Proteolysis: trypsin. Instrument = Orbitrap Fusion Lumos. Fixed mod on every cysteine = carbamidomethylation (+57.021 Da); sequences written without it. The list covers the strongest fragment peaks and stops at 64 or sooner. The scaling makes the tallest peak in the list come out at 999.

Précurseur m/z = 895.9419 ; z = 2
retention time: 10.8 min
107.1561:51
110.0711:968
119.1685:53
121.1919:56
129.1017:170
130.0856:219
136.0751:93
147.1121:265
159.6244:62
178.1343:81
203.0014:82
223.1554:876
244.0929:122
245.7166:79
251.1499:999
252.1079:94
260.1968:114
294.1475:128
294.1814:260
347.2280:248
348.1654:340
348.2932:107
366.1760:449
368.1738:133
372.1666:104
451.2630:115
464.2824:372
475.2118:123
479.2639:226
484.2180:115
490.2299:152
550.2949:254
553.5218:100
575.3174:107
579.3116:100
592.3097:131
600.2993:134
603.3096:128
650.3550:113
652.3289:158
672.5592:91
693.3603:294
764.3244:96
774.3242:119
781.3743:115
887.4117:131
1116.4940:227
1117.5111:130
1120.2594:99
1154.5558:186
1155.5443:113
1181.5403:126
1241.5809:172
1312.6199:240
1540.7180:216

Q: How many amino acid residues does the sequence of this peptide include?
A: 16 amino acid residues.

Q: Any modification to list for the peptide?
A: No, nothing to report.

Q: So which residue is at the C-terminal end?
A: K = lysine.

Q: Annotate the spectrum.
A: y1 at 147.11 | y2 at 260.20 | y3 at 347.23 | y5 at 592.31 | y6 at 693.36 | y10 at 1154.56 | y11 at 1241.58 | y12 at 1312.62 | y14 at 1540.72 | b2 at 251.15 | b3 at 366.18 | b4 at 479.26 | b5 at 550.29 | y1-H2O at 129.10 | y1-NH3 at 130.09 | b3-H2O at 348.17 | b9-H2O²⁺ at 484.22 | a2 at 223.16 | a4 at 451.26 | imm. H at 110.07

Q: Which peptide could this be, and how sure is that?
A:
* HLDLASCTSITNMSLK [99%]

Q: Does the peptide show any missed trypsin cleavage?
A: Count: 0.